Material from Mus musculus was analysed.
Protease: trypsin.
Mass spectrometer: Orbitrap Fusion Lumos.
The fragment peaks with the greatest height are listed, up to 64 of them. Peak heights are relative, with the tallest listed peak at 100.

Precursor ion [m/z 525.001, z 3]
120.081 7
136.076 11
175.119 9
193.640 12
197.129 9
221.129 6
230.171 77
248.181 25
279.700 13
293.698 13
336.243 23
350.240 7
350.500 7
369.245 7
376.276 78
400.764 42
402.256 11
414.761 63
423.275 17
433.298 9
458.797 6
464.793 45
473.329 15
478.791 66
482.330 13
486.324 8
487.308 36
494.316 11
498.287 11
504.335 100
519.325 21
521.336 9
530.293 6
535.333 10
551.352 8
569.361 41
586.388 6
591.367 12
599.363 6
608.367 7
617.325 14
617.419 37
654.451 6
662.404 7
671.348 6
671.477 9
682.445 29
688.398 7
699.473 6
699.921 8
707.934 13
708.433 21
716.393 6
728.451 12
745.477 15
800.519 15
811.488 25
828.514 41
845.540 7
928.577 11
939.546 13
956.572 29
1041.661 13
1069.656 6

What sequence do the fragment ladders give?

Taking the precursor at m/z 525.001 with its charge of 3+, we get a neutral mass of 1571.981 Da.

The y-ion series, read from the C-terminus, with a start of 19.018 (water plus a proton):
y1 376.276: +357.258 = K(+229.16)
y2 504.335: +128.059 = Q
y3 617.419: +113.084 = L/I
y4 745.477: +128.058 = Q
What is left from the last y ion to MH+: 827.51 = a gap of unknown composition

b-ion ladder, read starting at the N-terminus, from a single proton (1.007):
b? 586.388: +585.381 = a gap of unknown composition
b? 699.473: +113.085 = L/I
b? 828.514: +129.041 = E
b? 956.572: +128.058 = Q
b? 1069.656: +113.084 = L/I
MH+ minus water minus the last b ion: 485.32 = possibly K(+229.16) + Q (order not shown)

Result: {585.381}LEQLQK[TMT6plex], incomplete where a mass is shown. L stands for leucine or isoleucine, which have the same mass.

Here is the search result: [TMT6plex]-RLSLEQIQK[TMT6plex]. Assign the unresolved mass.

[TMT6plex]-RLS weighs 585.380, for the gap of 585.381.
Calculated mass 1571.976 Da; observed 1571.981 Da.

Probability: 99%
What each peak is:
ion	m/z
b1++	193.64
cleaved tag	230.17
b3++	293.70
b4++	350.24
y1+	376.28
b5++	414.76
b6++	478.79
b2-NH3+	482.33
y2-H2O+	486.32
y2-NH3+	487.31
y2+	504.34
parent-NH3+++	519.33
b7++	535.33
b3-NH3+	569.36
b3+	586.39
b8++	599.36
y3+	617.42
a4+	671.48
b4-NH3+	682.45
b4+	699.47
y4-NH3+	728.45
y4+	745.48
a5+	800.52
b5-NH3+	811.49
b5+	828.51
a6+	928.58
b6-NH3+	939.55
b6+	956.57
a7+	1041.66
b7+	1069.66